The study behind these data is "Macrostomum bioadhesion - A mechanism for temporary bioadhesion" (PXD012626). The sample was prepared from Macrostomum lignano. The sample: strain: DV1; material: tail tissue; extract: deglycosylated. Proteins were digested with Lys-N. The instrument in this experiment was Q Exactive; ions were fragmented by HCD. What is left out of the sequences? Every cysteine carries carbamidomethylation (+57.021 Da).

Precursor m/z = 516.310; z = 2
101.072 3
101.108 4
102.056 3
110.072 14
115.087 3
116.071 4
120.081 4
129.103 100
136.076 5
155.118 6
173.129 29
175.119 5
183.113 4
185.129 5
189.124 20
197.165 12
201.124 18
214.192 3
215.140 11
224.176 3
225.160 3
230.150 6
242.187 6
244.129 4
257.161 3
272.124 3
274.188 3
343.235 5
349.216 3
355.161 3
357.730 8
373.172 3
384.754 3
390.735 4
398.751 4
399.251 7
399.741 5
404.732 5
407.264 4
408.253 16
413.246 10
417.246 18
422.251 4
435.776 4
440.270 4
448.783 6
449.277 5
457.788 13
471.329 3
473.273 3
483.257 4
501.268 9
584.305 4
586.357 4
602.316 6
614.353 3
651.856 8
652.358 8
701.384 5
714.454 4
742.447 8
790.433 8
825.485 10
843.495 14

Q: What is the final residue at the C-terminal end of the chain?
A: Alanine, A.

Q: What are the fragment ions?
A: 101.11 a1; 189.12 y2; 214.19 a2; 224.18 b2-H2O; 225.16 b2-NH3; 242.19 b2; 272.12 internal-DGV; 343.24 b3; 373.17 internal-DGVT; 413.25 b8-H2O(2+); 422.25 b8(2+); 471.33 b4; 586.36 b5; 714.45 a7; 742.45 b7; 790.43 y8; 825.49 b8-H2O; 843.50 b8

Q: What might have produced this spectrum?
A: KITKDGVTVA, almost certain, 99%

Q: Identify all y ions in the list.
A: y2 and y8.

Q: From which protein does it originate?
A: Heat shock protein 60 (A0A1I8JF38), residues 75 to 84; the same sequence is also encoded elsewhere (other genes: 3).

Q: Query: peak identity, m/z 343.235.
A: mz=343.235; ion=b3; description=the first 3 residues (KIT), charge 1+